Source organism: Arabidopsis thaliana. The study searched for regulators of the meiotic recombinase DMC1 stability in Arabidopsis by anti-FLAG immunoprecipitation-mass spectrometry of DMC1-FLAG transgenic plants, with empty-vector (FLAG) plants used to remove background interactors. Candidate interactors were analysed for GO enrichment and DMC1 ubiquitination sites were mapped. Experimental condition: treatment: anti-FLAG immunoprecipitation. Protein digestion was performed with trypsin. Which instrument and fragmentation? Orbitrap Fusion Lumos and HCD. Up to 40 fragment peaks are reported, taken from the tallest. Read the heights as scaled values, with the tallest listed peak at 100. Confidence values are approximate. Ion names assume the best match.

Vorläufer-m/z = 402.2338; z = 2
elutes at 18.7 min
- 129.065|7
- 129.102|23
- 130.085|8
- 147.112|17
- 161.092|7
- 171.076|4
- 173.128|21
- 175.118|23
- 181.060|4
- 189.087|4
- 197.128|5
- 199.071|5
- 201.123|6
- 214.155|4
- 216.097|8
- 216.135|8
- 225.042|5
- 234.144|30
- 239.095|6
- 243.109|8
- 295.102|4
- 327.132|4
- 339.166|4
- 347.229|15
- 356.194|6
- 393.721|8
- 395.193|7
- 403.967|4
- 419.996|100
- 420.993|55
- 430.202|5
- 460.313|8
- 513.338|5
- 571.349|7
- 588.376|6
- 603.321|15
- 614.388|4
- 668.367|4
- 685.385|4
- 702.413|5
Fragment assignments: 147.112 y1 +K, 234.144 y2 +S, 347.229 y3 +I, 460.313 y4 +L, 588.376 y5 +Q, 702.413 y6 +N, 216.097 b2 +TN, 129.102 y1-H2O, 130.085 y1-NH3, 216.135 y2-H2O, 571.349 y5-NH3, 685.385 y6-NH3, 199.071 b2-NH3, 327.132 b3-NH3, 393.721 prec-NH3++, 356.194 int(NQL)
Rank 1: TNQLISK 99%
Intensity explained: 34%
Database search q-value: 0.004